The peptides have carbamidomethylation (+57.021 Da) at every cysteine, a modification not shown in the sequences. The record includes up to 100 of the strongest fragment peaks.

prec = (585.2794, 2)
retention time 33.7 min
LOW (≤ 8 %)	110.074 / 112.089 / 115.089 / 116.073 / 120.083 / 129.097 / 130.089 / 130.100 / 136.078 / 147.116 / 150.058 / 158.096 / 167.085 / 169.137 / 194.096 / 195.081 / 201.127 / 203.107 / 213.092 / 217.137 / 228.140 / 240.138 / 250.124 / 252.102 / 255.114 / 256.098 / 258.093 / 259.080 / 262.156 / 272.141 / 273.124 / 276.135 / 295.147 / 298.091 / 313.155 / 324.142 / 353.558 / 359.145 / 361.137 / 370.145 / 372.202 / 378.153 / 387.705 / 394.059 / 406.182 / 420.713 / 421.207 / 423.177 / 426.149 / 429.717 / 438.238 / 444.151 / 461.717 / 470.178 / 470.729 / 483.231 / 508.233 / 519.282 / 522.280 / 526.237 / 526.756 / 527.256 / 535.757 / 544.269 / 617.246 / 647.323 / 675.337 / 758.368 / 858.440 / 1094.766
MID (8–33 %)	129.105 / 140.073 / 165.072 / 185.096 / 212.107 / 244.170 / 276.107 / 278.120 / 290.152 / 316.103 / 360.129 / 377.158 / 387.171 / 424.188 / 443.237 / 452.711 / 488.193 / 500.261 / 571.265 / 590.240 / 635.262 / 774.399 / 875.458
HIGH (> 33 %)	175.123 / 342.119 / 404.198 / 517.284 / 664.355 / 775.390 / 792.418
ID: ETM[Oxidation]KFLNDR
Assignment confidence: 60%
Other candidates: something unlisted - 40%
Precursor neutral mass: 1168.544 Da
Ions assigned: 120.083 imm. F, 273.124 y2-NH3, 360.129 b3-H2O, 647.323 y5-NH3

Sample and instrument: The material is from Homo sapiens. The digest was prepared with trypsin. The spectra were recorded with HCD fragmentation.